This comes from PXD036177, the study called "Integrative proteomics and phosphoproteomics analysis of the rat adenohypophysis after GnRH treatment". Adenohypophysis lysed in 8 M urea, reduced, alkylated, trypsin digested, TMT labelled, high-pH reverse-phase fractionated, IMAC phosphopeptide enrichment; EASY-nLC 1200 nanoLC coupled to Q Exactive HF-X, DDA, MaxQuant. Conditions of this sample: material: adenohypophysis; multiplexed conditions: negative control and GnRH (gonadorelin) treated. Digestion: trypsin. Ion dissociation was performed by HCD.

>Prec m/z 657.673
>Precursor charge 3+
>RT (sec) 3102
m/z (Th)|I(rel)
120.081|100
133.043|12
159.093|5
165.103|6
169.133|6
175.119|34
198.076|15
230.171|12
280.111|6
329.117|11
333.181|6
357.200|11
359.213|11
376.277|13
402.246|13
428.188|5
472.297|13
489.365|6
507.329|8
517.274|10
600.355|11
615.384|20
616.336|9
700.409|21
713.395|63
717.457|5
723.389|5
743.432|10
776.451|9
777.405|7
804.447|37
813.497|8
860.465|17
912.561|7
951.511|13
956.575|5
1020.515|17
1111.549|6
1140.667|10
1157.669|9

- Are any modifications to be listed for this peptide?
  Yes, the following: a TMT 6/10/11-plex tag on the N-terminus and carbamidomethylation on C7.

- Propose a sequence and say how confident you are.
  [+229.1629]-EIQGFFC[+57.0215]FPVDNLR (very strong)

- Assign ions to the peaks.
  175.119 y1 | 402.246 y3 | 517.274 y4 | 616.336 y5 | 713.395 y6 | 357.200 y6++ | 860.465 y7 | 359.213 b1 | 472.297 b2 | 600.355 b3 | 804.447 b5 | 951.511 b6 | 1111.549 b7 | 776.451 a5 | 120.081 imm F | 133.043 imm C(cam) | 230.171 cleaved tag
Probable second peptide in the scan: [+229.1629]-EIIDLVLDR, 2+, precursor 657.90. Ions: 615.384 y5 | 700.409 b4 | 813.497 b5 | 912.561 b6 | 956.575 y8 | 1140.667 b8